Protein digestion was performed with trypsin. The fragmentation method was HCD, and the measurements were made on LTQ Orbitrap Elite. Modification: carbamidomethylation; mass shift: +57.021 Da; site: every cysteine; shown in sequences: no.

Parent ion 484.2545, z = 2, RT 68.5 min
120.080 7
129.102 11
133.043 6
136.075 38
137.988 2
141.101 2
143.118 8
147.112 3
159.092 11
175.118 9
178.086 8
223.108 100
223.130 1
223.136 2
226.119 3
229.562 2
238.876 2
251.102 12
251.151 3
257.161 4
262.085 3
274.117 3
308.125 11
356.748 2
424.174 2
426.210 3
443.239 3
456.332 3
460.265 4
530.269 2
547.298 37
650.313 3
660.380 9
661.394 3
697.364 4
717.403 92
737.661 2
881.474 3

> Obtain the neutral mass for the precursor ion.
Using (m/z − 1.00728) × 2, the mass is 966.494 Da.

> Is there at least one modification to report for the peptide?
No, none to report.

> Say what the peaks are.
- a2, 223.108
- y6, 717.403
- immonium Y, 136.075
- y4, 547.298
- b2, 251.102
- b3, 308.125
- immonium W, 159.092
- y5, 660.380
- y1, 175.118
- y2-NH3, 257.161
- y3, 460.265
- y3-NH3, 443.239
- internal SW, 274.117
- y4-NH3, 530.269

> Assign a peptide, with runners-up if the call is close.
SYGISWVR
Posterior probability: 0.99

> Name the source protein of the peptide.
Immunoglobulin heavy variable 1-18 (IGHV1-18, A0A0C4DH31), residues 50 to 57.

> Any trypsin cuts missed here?
Zero missed sites.